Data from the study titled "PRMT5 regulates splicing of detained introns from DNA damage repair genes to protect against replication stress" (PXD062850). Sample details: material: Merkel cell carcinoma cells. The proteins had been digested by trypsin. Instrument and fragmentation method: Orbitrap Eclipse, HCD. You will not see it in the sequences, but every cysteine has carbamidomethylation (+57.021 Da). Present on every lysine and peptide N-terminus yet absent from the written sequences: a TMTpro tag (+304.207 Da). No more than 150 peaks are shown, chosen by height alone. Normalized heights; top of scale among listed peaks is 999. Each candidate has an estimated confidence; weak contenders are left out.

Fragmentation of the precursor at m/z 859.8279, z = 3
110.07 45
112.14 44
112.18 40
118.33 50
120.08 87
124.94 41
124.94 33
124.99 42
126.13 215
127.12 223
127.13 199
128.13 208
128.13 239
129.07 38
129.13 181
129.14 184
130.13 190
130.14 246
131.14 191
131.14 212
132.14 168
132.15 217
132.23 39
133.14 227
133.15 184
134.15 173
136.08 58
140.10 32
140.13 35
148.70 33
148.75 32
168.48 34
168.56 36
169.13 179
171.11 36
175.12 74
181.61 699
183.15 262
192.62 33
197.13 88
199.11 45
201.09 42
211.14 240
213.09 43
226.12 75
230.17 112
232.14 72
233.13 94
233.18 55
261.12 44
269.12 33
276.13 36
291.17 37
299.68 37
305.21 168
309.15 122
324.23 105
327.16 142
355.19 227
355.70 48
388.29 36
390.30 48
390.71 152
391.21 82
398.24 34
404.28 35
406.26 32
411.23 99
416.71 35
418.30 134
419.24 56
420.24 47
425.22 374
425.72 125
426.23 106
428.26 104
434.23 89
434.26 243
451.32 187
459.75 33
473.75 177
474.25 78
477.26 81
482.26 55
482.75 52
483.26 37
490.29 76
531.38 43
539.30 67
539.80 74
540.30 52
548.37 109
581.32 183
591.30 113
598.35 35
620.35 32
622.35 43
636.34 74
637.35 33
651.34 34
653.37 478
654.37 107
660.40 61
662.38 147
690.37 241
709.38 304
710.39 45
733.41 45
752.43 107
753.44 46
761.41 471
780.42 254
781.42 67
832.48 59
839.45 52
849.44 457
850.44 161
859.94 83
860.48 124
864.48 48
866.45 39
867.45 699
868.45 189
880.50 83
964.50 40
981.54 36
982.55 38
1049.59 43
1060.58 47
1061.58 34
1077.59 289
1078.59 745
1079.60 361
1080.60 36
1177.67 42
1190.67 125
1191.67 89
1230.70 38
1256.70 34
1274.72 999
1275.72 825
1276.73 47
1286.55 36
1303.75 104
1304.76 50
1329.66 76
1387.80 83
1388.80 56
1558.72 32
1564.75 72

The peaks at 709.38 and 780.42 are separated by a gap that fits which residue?
The gap comes to 71.04. The residue that fits is alanine (A), residue mass 71.04.

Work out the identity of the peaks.
175.12: y1
232.14: y2
428.26: y4
653.37: y6
752.43: y7
880.50: y8
981.54: y9
1078.59: y10
539.80: y10²⁺
1177.67: y11
1274.72: y12
1387.80: y13
434.26: b1
581.32: b2
709.38: b3
780.42: b4
867.45: b5
964.50: b6
1077.59: b7
1190.67: b8
1303.75: b9
411.23: y4-NH3
539.30: y5-NH3
636.34: y6-NH3
1060.58: y10-H2O
1256.70: y12-H2O
849.44: b5-H2O
406.26: a1
839.45: a5
1049.59: a7
169.13: int PV-CO
171.11: int PT-CO
183.15: int PL-CO
197.13: int PV
199.11: int PT
211.14: int PL
226.12: int PQ
276.13: int FQ
309.15: int PTQ-H2O
324.23: int PLL
327.16: int PTQ
426.23: int VPTQ
622.35: int PVPTQV
651.34: int PTQVPQ
120.08: imm(F)
305.21: intact tag
126.13: reporter ion
127.12: reporter ion
127.13: reporter ion
128.13: reporter ion
128.13: reporter ion
129.13: reporter ion
129.14: reporter ion
130.13: reporter ion
130.14: reporter ion
131.14: reporter ion
131.14: reporter ion
132.14: reporter ion
132.15: reporter ion
133.14: reporter ion
133.15: reporter ion
134.15: reporter ion
540.30: y10²⁺ 13C
637.35: y6-NH3 13C
654.37: y6 13C
710.39: b3 13C
781.42: b4 13C
850.44: b5-H2O 13C
868.45: b5 13C
982.55: y9 13C
1061.58: y10-H2O 13C
1079.60: y10 13C
1080.60: y10 13C2
1191.67: b8 13C
1275.72: y12 13C
1276.73: y12 13C2
1304.76: b9 13C
1388.80: y13 13C

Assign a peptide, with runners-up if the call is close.
EFQASPLLLPVPTQVPQPVGR
How sure: firm, 99%

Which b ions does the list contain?
b1, b2, b3, b4, b5, b6, b7, b8 and b9.

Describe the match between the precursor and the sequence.
That is an error of -1.3 ppm, since the calculated m/z is 859.8290.

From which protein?
Coiled-coil domain-containing protein 22 (CCDC22, O60826), residues 182 to 202.

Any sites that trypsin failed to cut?
No missed cleavages.